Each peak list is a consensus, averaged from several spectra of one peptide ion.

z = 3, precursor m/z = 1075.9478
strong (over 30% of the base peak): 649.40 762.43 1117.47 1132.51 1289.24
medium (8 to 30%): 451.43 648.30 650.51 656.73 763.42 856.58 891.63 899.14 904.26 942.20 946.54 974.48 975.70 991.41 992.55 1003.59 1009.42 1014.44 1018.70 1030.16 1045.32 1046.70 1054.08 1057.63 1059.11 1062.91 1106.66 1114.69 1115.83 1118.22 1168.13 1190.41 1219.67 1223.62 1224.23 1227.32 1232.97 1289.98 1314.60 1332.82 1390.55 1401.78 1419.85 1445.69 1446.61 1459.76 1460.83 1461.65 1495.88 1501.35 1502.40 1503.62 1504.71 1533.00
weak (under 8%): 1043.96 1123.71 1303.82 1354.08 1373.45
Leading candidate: (itraq8)-TALVDAASVSSLLTTTEAVVTEIPTK(itraq8) [90%]
PTMs: an iTRAQ 8-plex tag on the N-terminus and an iTRAQ 8-plex tag on K26 | Elemental formula: C128[13C]14H245N33[15N]2O48 | Calculated mass: 3224.8217 Da | Intensity explained: 50% | Bonds covered: 11 of 25 | Source protein: Chaperonin CPN60-like 1, mitochondrial (At2g33210, Q8L7B5) | Protein positions: 534-559 | Species: Arabidopsis thaliana
What each peak is: {"y1": 451.43, "y3": 649.40, "y4": 762.43, "y5": 891.63, "y6": 992.55, "y14++": 904.26, "b7": 946.54, "b9": 1132.51, "b10": 1219.67, "b12": 1419.85, "b13": 1533.00, "b18++": 1018.70, "b20++": 1117.47, "b21++": 1168.13, "b22++": 1232.97, "b23++": 1289.24, "b9-H2O": 1114.69, "b19-H2O++": 1059.11, "b12-H2O or y25-H2O++": 1401.78, "y3 iso1": 650.51, "y4 iso1": 763.42, "b9-H2O iso1": 1115.83}

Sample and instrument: The sample material stems from Arabidopsis thaliana. Method used for fragmentation: CID. Low-resolution MS/MS; allow 0.5 m/z on fragment masses.